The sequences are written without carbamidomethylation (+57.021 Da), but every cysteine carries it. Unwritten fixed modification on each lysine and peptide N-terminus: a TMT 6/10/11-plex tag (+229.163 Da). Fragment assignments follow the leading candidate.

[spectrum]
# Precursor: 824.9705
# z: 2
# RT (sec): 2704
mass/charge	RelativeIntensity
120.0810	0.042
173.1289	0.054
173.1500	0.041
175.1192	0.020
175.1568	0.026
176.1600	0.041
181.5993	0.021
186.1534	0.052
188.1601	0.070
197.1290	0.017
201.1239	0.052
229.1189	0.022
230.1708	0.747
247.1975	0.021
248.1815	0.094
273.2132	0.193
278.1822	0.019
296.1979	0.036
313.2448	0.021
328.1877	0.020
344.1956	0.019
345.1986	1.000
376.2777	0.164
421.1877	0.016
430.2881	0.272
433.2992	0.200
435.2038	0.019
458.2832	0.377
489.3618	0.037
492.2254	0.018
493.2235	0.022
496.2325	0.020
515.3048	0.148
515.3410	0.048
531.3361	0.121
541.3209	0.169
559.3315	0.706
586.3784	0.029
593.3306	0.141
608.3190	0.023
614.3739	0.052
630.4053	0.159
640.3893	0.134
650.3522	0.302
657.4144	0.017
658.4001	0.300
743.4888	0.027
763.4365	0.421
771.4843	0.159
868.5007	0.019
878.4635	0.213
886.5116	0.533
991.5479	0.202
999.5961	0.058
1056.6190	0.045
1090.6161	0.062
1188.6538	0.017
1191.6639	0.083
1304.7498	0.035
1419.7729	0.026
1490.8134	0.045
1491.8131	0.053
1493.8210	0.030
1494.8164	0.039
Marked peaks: y1 376.2777; y2 433.2992; y3 593.3306; y4 650.3522; y5 763.4365; y6 878.4635; y7 991.5479; y8 1090.6161; y9 1191.6639; y10 1304.7498; b1 345.1986; b2 458.2832; b3 559.3315; b4 658.4001; b5 771.4843; b6 886.5116; b7 999.5961; b8 1056.6190; b3-H2O 541.3209; b4-H2O 640.3893; b6-H2O 868.5007; a2 430.2881; a3 531.3361; a4 630.4053; a5 743.4888; TV-CO internal 173.1289; TV internal 201.1239; LD internal 229.1189; VLD internal 328.1877; tag ion 230.1708
Possible sequences: {"DITVLDLGCGK": "99%"}
Monoisotopic mass: 1647.9271 Da
Precursor error: -0.4 ppm
Explained intensity: 83%
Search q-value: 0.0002
Source protein: mRNA cap guanine-N(7) methyltransferase (Rnmt, Q5U2U7)
Position in protein: 183-193
Species: Rattus norvegicus
Neutral mass: 1647.926 Da

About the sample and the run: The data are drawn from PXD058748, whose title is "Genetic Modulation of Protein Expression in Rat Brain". The sample originates from Rattus norvegicus. Sample conditions: material: whole brain. Protein cleavage by trypsin. Instrument: Orbitrap Fusion (fragmentation by HCD).